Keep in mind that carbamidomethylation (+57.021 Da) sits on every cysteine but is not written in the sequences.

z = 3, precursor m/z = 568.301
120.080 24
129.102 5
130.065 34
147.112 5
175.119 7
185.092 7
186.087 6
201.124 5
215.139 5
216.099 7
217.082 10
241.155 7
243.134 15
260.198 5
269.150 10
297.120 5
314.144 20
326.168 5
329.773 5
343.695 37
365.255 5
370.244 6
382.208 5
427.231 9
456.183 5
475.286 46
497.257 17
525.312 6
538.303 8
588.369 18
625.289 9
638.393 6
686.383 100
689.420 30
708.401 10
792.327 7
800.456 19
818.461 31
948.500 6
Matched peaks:
129.102: y1-H2O
147.112: y1
186.087: b2
201.124: internal-IS
215.139: internal-TI
216.099: internal-SQ
217.082: internal-SE
243.134: internal-EL
260.198: y2
297.120: b3-NH3
314.144: b3
370.244: y3-H2O
427.231: b4
475.286: y4
588.369: y5
625.289: b6-H2O
686.383: y12-H2O++
689.420: y6
800.456: y7-H2O
818.461: y7
What it could be:
* ANQISELEETISQLK - 99%
Elemental formula: C72H123N19O28
Calculated monoisotopic mass: 1701.8785 Da
Share of listed intensity explained: 63%
Backbone bonds with an ion: 9 of 14
From protein: Kinectin (NEZAVI_LOCUS4771, A0A9P0ED43)
Residues: 573-587
Protein's organism: Nezara viridula
Observed mass: 1701.881 Da

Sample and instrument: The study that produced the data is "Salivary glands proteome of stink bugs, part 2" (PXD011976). The sample was taken from Nezara viridula. Sample conditions: material: salivary glands; sex and stage: mature female; extract: soluble protein extract, trypsin digest. Digestion of the proteins employed trypsin. Run on Q Exactive Plus.